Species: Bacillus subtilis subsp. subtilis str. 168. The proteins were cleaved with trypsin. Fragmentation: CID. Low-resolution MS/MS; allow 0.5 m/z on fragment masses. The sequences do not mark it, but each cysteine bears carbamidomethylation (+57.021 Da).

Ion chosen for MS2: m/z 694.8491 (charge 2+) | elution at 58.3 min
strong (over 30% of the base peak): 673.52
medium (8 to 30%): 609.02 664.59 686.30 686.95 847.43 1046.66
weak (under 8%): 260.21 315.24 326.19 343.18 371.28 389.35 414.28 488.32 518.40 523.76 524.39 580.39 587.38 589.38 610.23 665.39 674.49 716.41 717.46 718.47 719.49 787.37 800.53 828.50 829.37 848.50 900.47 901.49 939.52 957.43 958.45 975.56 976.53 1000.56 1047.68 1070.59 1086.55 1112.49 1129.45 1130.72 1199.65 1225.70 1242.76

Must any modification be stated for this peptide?
Yes. Mods: carbamylation on the N-terminus.

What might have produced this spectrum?
[Carbamyl]-EGIAKEEAEELK, high, 90%

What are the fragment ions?
260.21 y2; 589.38 y5; 718.47 y6; 847.43 y7; 975.56 y8; 488.32 y8 2+; 1046.66 y9; 523.76 y9 2+; 609.02 y11 2+; 343.18 b3; 1129.45 b10; 371.28 y3-H2O; 957.43 y8-H2O; 1112.49 b10-NH3; 719.49 y6 iso1; 848.50 y7 iso1; 976.53 y8 iso1; 1047.68 y9 iso1